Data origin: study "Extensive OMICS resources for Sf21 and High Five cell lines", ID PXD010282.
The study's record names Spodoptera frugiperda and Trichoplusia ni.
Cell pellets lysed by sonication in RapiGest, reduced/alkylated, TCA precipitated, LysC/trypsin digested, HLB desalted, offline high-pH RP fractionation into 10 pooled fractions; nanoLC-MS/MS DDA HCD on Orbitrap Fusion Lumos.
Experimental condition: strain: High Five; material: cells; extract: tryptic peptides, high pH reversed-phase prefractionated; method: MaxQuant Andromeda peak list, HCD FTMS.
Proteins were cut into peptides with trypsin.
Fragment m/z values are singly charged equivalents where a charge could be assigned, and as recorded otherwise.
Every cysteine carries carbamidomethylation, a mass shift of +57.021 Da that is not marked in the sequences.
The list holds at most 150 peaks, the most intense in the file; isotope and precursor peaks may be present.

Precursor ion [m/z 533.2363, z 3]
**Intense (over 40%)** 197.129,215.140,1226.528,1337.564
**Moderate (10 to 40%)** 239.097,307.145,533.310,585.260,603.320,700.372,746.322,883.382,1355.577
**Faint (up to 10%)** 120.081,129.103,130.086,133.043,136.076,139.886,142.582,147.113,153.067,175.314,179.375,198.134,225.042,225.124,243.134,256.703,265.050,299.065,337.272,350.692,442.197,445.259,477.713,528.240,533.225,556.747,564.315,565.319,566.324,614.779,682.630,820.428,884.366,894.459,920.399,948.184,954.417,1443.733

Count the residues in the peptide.
14 residues in total.

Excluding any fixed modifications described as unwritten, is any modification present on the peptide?
None.

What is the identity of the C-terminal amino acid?
Lysine (K)

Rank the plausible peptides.
ELEGGGTAHEYFCK
Confidence: 99%

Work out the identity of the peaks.
120.08	Imm-F
129.10	y1-H2O
130.09	y1-NH3
133.04	Imm-C(cam)
136.08	Imm-Y
147.11	y1
215.14	a2
225.12	b2-H2O
243.13	b2
307.15	y2
442.20	y6++
477.71	y7++
528.24	y8++
556.75	y9++
585.26	y10++
746.32	y5
883.38	y6
954.42	y7
1226.53	y11
1337.56	y12-H2O
1355.58	y12

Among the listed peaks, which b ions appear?
b2.

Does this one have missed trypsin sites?
Zero missed sites.

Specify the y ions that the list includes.
y1, y2, y5, y6, y7, y8, y9, y10, y11 and y12.

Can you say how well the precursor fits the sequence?
The calculated m/z is 533.2366, so the error is -0.5 ppm.